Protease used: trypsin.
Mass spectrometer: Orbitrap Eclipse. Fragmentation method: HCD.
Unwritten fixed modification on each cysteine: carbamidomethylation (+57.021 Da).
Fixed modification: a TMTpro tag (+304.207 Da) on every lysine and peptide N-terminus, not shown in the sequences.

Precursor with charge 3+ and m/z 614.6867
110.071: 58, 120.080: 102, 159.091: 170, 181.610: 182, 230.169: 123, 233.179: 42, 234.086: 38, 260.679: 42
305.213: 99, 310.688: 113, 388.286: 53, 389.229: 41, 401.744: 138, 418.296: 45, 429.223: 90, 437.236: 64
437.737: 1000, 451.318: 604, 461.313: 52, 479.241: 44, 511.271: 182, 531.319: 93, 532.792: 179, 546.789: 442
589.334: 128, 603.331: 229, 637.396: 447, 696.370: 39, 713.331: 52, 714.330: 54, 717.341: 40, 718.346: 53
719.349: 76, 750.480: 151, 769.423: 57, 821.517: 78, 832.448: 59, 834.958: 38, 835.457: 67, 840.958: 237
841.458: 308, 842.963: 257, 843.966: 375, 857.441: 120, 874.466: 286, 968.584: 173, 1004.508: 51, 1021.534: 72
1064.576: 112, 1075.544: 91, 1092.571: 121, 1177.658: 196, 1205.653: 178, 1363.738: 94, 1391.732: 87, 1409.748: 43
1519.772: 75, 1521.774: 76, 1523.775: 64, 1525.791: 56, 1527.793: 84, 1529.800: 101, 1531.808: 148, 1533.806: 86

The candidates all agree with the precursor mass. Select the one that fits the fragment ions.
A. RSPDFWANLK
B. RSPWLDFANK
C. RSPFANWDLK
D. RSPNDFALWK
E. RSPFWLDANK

Best fit: D

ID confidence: 0.99
Identified fragments: 451.318 = y1, 637.396 = y2, 750.480 = y3, 821.517 = y4, 968.584 = y5, 461.313 = b1, 874.466 = b5, 437.737 = b5++, 1021.534 = b6, 511.271 = b6++, 1092.571 = b7, 546.789 = b7++, 1205.653 = b8, 603.331 = b8++, 1391.732 = b9, 696.370 = b9++, 310.688 = y2-NH3++, 1363.738 = y9-H2O, 531.319 = b2-NH3, 857.441 = b5-NH3, 429.223 = b5-NH3++, 1004.508 = b6-NH3, 1075.544 = b7-NH3, 1064.576 = a7, 1177.658 = a8, 120.080 = F immonium, 159.091 = W immonium, 305.213 = tag ion